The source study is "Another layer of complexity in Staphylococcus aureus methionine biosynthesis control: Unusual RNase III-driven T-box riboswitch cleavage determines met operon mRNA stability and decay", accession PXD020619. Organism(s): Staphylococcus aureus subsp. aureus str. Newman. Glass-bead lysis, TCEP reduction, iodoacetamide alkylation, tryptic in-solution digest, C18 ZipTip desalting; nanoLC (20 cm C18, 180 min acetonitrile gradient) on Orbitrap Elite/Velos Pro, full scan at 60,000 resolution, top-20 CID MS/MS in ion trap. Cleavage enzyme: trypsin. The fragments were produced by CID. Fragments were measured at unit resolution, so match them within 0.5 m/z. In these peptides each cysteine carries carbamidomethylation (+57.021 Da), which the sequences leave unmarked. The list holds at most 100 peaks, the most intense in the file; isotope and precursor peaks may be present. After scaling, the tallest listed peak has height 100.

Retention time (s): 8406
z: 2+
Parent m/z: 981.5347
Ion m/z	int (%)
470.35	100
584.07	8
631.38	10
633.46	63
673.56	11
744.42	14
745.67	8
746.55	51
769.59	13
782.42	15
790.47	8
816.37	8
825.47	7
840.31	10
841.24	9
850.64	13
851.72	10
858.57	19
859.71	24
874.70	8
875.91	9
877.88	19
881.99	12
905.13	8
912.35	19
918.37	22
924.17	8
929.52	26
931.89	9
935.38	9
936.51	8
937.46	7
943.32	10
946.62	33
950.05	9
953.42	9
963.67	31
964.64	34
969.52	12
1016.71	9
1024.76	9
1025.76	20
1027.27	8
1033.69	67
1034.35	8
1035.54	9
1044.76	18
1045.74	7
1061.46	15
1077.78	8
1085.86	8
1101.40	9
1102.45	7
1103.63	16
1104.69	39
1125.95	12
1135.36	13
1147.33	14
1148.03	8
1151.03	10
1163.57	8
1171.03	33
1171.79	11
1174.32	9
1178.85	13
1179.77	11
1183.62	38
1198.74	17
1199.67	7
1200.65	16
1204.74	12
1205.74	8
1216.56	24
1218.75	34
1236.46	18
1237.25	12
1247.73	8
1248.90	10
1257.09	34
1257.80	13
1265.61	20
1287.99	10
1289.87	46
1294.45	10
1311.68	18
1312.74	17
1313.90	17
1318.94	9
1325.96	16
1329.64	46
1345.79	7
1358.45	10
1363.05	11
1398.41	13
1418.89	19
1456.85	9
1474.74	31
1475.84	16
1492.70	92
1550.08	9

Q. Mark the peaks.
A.
- y4, 470.35
- b14, 1492.70
- y9, 1033.69
- y5, 633.46
- y6, 746.55
- y12, 1289.87
- b13, 1329.64
- y10, 1104.69
- y11, 1218.75
- y8, 946.62
- b14-H2O, 1474.74
- b9, 929.52
- y7, 859.71
- b12, 1216.56
- y13, 1418.89
- b8, 858.57
- b13-H2O, 1311.68
- b14-H2O 13C, 1475.84
- b11, 1103.63
- b7, 744.42

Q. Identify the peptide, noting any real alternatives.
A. ILDAMEANASSILYPILK - 0.99